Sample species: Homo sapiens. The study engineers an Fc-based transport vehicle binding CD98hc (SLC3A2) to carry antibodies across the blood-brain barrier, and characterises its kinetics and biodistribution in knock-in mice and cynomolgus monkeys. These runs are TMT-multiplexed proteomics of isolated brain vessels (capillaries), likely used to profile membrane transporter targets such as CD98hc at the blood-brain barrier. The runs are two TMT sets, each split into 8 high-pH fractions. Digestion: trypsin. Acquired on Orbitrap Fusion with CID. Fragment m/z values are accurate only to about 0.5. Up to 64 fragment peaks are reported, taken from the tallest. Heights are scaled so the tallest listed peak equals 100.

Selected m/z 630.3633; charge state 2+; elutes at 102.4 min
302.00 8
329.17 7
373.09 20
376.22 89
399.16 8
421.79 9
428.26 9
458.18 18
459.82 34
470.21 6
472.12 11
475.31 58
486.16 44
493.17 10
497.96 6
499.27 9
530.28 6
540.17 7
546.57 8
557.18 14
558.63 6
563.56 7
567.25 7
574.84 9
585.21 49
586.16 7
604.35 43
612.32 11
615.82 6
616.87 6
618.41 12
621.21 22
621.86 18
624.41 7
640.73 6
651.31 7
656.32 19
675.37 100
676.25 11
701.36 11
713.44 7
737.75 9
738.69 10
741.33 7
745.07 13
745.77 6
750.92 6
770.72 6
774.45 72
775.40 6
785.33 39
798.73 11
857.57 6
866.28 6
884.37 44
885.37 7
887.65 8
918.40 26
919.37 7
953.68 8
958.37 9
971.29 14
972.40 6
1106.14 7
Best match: WDAIVAEVK(+229.16)
Confidence in the match: 99%
Modified residues: a TMT 6/10/11-plex tag on K9; Theoretical neutral mass: 1258.7124 Da; Share of listed intensity explained: 62%; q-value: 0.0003; Stretches of unproven order: W1-D2
Matched peaks: y1 at 376.22 | y2 at 475.31 | y3 at 604.35 | y4 at 675.37 | y5 at 774.45 | y6 at 887.65 | b2 at 302.00 | b3 at 373.09 | b4 at 486.16 | b5 at 585.21 | b6 at 656.32 | b7 at 785.33 | b8 at 884.37 | b5-H2O at 567.25 | a4 or y2-NH3 at 458.18 | parent-H2O²⁺ at 621.21 | b5 iso1 at 586.16 | y4 iso1 at 676.25 | y5 iso1 at 775.40 | b8 iso1 at 885.37